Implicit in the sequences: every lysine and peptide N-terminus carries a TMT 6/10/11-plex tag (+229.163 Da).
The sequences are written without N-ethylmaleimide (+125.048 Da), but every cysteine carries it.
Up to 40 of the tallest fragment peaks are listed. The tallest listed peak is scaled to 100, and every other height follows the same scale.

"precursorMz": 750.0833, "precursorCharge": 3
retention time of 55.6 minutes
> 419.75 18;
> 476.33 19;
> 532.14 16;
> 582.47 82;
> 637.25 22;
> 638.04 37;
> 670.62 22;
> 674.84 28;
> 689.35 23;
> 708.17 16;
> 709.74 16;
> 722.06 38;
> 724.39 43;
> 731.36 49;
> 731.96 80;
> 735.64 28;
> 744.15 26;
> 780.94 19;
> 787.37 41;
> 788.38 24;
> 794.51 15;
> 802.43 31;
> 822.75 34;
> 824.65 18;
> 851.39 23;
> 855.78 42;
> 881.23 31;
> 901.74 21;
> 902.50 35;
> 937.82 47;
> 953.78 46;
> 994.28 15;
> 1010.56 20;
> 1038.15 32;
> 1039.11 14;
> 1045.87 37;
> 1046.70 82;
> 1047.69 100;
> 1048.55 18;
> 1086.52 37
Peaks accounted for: 731.36: y11 2+; 937.82: b12 2+; 953.78: y14 2+; 787.37: b4; 881.23: b11 2+; 744.15: precursor-H2O 3+; 788.38: b4 13C; 637.25: b6 2+; 824.65: b10 2+; 994.28: b13 2+
Proposed sequence: ITCDKESEGTLLLSR (confident)
Molecular formula: C91[13C]8H168N22[15N]2O32S
Monoisotopic mass: 2247.2186 Da
Precursor mass error: +4.2 ppm
Matched intensity: 24%
Bonds covered: 7 of 14
Protein's organism: Mus musculus
Measured neutral mass: 2247.228 Da
Residues the ladder does not order: T2-D4, K5-E6, S7-T10, S14-R15

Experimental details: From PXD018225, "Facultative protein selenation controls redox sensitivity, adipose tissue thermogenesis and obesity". Taxon: Mus musculus. Protease for the digest: trypsin. Fragmentation was carried out by CID, with LTQ Orbitrap Velos as the instrument. Expect fragment mass errors of up to 0.5 m/z.